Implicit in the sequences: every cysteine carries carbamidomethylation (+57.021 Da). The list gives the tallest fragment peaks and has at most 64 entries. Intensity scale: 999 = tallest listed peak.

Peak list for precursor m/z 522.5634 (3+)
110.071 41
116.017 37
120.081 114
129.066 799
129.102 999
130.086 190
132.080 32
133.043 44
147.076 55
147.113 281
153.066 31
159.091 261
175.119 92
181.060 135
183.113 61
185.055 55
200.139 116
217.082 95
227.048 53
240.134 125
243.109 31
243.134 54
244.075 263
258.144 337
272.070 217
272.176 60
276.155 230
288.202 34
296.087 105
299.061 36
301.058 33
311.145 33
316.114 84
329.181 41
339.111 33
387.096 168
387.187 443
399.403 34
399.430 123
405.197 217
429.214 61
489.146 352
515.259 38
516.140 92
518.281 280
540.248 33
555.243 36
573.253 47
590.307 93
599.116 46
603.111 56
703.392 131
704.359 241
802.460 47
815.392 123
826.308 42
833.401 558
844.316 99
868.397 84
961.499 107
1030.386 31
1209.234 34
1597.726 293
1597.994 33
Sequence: ECDEAKEWIEEK - almost certain
Mass error: -2.0 ppm | Explained intensity: 58% | Bonds covered: 7 of 11 | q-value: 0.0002 | Protein: Spectrin alpha chain (A0A5K4F8H0) | Residues: 1188-1199 | Stretches of unproven order: E1-A5
Labelled peaks:
110.071 41 ?
116.017 37 ?
120.081 114 ?
129.066 799 ?
129.102 999 y(1)-H2O+
130.086 190 y(1)-NH3+
132.080 32 ?
133.043 44 immonium C(cam)
147.076 55 ?
147.113 281 y(1)+
153.066 31 ?
159.091 261 immonium W
175.119 92 ?
181.060 135 ?
183.113 61 ?
185.055 55 ?
200.139 116 internal AK
217.082 95 ?
227.048 53 ?
240.134 125 ?
243.109 31 ?
243.134 54 internal IE
244.075 263 ?
258.144 337 y(2)-H2O+
272.070 217 b(2)-H2O+
272.176 60 ?
276.155 230 y(2)+
288.202 34 ?
296.087 105 ?
299.061 36 ?
301.058 33 ?
311.145 33 ?
316.114 84 internal DEA
329.181 41 internal EAK
339.111 33 ?
387.096 168 b(3)-H2O+
387.187 443 y(3)-H2O+
399.403 34 ?
399.430 123 ?
405.197 217 y(3)+
429.214 61 internal EWI
489.146 352 ?
515.259 38 internal AKEW
516.140 92 b(4)-H2O+
518.281 280 y(4)+
540.248 33 ?
555.243 36 ?
573.253 47 ?
590.307 93 ?
599.116 46 ?
603.111 56 ?
703.392 131 ?
704.359 241 y(5)+
802.460 47 ?
815.392 123 y(6)-H2O+
826.308 42 ?
833.401 558 y(6)+
844.316 99 b(7)-H2O+
868.397 84 ?
961.499 107 y(7)+
1030.386 31 b(8)-H2O+
1209.234 34 ?
1597.726 293 ?
1597.994 33 ?

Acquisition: The sample was taken from Schistosoma mansoni. Sample conditions: material: esophageal fragment of adult worm; time: adult, 45 days after mouse infection. Digest: trypsin. Run on Q Exactive HF.